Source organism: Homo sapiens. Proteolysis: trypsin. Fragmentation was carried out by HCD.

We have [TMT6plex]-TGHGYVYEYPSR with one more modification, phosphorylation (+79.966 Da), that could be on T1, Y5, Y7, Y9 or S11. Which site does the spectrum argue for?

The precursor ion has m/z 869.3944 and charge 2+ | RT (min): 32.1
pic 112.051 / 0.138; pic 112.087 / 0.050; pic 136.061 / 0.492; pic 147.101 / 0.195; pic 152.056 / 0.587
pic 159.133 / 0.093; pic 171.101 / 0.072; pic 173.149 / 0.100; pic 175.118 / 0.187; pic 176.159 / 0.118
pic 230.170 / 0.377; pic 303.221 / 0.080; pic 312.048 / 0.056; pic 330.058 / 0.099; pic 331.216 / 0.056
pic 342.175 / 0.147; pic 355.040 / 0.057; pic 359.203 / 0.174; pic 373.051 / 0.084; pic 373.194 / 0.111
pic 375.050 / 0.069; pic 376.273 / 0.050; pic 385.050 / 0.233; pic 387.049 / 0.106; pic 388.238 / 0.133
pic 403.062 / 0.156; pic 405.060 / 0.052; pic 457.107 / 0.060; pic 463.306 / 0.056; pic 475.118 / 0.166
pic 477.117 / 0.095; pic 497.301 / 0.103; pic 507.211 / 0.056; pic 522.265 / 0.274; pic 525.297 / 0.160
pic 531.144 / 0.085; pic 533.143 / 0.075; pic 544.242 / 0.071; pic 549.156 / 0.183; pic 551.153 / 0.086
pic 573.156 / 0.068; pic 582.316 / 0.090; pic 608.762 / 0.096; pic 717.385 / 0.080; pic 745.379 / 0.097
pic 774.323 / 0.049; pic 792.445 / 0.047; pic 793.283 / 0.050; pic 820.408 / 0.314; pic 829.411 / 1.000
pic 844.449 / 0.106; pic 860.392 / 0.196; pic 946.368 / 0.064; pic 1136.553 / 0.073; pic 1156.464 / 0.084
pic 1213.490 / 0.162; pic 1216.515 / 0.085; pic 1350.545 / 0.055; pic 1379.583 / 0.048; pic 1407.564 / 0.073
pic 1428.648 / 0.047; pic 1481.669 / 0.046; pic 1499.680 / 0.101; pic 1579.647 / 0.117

Y7, not Y5, is consistent with b5+ at 745.379 and b6+ at 844.449. Agreement with y4+ at 522.265, b8++ at 608.762 and b8+ at 1216.515 is found for Y7 but not for Y9. It is Y7, and not S11, that fits y3+ at 359.203, y4+ at 522.265 and b8++ at 608.762. The modification is assigned to Y7: [TMT6plex]-TGHGYVY[Phospho]EYPSR.

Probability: 99%
What each peak is: y1+ at 175.118, y3+ at 359.203, y4+ at 522.265, y8+ at 1156.464, y9+ at 1213.490, y10+ at 1350.545, y11+ at 1407.564, b1+ at 331.216, b2+ at 388.238, b3+ at 525.297, b4+ at 582.316, b5+ at 745.379, b6+ at 844.449, b7++ at 544.242, b8+ at 1216.515, b8++ at 608.762, b9+ at 1379.583, y3-NH3+ at 342.175, a1+ at 303.221, a3+ at 497.301, a5+ at 717.385, prec-H3PO4++ at 820.408, prec-H2O++ at 860.392, imm. R-NH3 at 112.087, tag ion at 230.170